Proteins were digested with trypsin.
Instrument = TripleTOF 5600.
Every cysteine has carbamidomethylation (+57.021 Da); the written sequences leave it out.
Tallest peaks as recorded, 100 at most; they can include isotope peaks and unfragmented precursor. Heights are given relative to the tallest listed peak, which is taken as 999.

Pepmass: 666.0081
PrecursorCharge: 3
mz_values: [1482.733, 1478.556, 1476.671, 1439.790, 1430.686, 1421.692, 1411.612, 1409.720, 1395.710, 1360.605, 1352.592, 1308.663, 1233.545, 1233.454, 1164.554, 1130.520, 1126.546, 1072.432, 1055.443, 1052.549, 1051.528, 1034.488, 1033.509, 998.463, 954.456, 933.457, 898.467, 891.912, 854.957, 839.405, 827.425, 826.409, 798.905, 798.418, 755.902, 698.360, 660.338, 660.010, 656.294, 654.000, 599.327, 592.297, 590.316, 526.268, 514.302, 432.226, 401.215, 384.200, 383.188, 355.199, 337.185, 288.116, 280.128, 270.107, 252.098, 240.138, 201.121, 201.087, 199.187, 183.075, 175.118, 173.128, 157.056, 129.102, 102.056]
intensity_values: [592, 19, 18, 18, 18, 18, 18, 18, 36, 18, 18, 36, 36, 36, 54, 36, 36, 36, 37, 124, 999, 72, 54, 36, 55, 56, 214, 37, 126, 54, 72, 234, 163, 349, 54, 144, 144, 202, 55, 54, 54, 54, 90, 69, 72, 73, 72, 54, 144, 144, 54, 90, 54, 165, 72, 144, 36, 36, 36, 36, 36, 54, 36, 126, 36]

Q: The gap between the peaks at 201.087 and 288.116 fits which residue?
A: They sit 87.029 apart, and that matches serine (S) (residue mass 87.032).

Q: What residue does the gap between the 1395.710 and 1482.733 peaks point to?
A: The separation is 87.023, consistent with serine (S) at residue mass 87.032.

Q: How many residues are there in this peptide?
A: 18 amino acid residues.

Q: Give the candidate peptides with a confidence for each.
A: EASLLSSEKPQGLSHQER
Estimated probability: 0.99
Runners-up: none close

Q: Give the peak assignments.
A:
175.118 y1
432.226 y3
826.409 y7
954.456 y8
1051.528 y9
526.268 y9++
590.316 y10++
1308.663 y11
1395.710 y12
698.360 y12++
1482.733 y13
798.418 y14++
854.957 y15++
898.467 y16++
201.087 b2
288.116 b3
1033.509 y9-H2O
1034.488 y9-NH3
183.075 b2-H2O
270.107 b3-H2O
383.188 b4-H2O
1409.720 b14-H2O
102.056 a1
660.010 prec-H2O+++
337.185 internal EKP-H2O
355.199 internal EKP
660.338 prec-H2O+++ 13C

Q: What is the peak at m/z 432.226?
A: mz=432.226; ion=y3; description=the last 3 residues (QER), charge 1+

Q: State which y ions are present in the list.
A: y1, y3, y7, y8, y9, y10, y11, y12, y13, y14, y15 and y16.